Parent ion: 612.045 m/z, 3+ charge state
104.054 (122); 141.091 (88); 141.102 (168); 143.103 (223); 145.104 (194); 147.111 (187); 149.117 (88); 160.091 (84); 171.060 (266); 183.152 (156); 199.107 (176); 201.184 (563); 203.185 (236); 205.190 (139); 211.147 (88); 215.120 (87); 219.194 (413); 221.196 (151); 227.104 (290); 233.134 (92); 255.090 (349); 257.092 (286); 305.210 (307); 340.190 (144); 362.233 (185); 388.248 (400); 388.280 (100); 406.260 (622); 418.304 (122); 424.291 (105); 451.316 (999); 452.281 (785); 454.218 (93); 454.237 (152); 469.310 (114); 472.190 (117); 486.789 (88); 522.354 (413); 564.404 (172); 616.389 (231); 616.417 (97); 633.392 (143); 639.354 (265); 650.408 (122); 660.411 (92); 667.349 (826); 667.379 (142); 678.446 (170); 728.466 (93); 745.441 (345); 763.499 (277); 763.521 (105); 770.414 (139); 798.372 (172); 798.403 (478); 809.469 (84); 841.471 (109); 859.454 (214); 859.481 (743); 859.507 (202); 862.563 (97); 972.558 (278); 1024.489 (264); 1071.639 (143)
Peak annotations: y1 +K[iTRAQ8plex] (451.316), y2 +A (522.354), y3 +Q (650.408), y4 +L (763.499), y5 +V (862.563), b1 +[iTRAQ8plex]-T (406.260), b3 +PL (616.389), b4 +E (745.441), b5 +N (859.481), b6 +L (972.558), b7 +V (1071.639), y3-NH3 (633.392), b5-H2O (841.471), tag ion (305.210)
Sequence: [iTRAQ8plex]-TPLENLVLQAK[iTRAQ8plex] - very strong
Modifications: an iTRAQ 8-plex tag on the N-terminus and an iTRAQ 8-plex tag on K11
Chemical formula: C69[13C]14H144N20[15N]2O23
Theoretical neutral mass: 1833.1185 Da
Intensity explained: 32%
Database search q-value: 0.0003
From protein: ATP-dependent RNA helicase DHX30 (Dhx30, Q99PU8)
Residues: 837-847
Organism: Mus musculus
Precursor neutral mass: 1833.113 Da
Order not fixed by the main ion series: P2-L3

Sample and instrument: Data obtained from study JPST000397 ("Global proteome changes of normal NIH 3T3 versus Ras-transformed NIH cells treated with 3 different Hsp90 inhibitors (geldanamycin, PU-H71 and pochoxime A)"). organism=Mus musculus. Sample conditions: material: cultured fibroblast cells; time: 24 h treatment; medium: DMEM with 10% fetal bovine serum; mixed in run: normal NIH-3T3 and Ras-transformed NIH-3T3 cells treated with vehicle (DMSO), geldanamycin, PU-H71 or pochoxime A. Digestion was done with trypsin. Source instrument: TripleTOF 5600.